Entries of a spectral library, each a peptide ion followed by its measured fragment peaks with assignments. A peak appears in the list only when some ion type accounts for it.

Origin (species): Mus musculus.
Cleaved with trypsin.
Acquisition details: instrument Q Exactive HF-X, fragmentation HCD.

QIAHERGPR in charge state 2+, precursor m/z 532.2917
84.045 4 E-H2O immonium
86.097 6 L/I immonium
110.072 13 H immonium
112.088 10 R-NH3 immonium
175.120 32 y1
214.156 25 a2
242.152 6 b2
313.186 4 b3
329.194 12 y3
367.690 7 y6-NH3(2+)
376.204 4 y6(2+)
411.722 8 y7(2+)
468.265 9 y8(2+)
485.297 13 y4
523.288 68 precursor-H2O(2+)
523.782 100 precursor-NH3(2+)
614.335 3 y5
734.374 5 y6-NH3
805.409 15 y7-NH3
822.433 6 y7
889.470 5 b8
Reliability: 99%

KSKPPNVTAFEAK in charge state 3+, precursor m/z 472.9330
120.081 28 F immonium
129.102 100 y1-H2O
130.086 27 y1-NH3
147.113 39 y1
200.139 7 y2-H2O
216.135 9 b2
218.150 40 y2
309.155 6 int PPN
318.178 5 b6-NH3(2+)
329.182 5 y3-H2O
348.155 6 int AFE
467.258 14 precursor-NH3(3+)
537.285 41 y10(2+)
565.300 15 y5
635.346 4 b6-NH3
644.842 6 y12(2+)
652.368 4 b6
666.344 31 y6
765.416 7 y7
879.452 3 y8
923.532 2 b9
976.506 8 y9
1073.558 9 y10
Reliability: 99%

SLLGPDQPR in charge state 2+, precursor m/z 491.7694
70.066 27 P immonium
84.045 15 Q-NH3 immonium
86.097 100 L/I immonium
173.128 80 a2
175.119 26 y1
201.123 55 b2
272.170 8 y2
306.659 23 y5(2+)
335.171 5 y6(2+)
391.711 5 y7(2+)
400.230 14 y3
515.259 4 y4
612.310 24 y5
669.330 60 y6
782.413 28 y7
877.496 4 y8-H2O
Reliability: 99%

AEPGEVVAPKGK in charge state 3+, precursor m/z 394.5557
84.045 23 E-H2O immonium
84.081 65 K-NH3 immonium
129.102 100 y1-H2O
130.086 43 y1-NH3
147.113 51 y1
173.092 46 a2
201.087 19 b2
429.282 25 y4
500.322 16 y5
827.500 2 y8
884.524 7 y9
Reliability: 99%

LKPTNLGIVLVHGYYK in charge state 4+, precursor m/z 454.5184
129.102 100 y1-H2O
130.086 17 y1-NH3
147.113 26 y1
224.176 5 b2-H2O
225.160 13 b2-NH3
242.186 7 b2
313.149 3 int PTN
530.253 4 y4
554.333 24 b5
667.323 4 y5
667.419 52 b6
766.388 5 y6
879.466 4 y7
978.537 2 y8
Reliability: 99%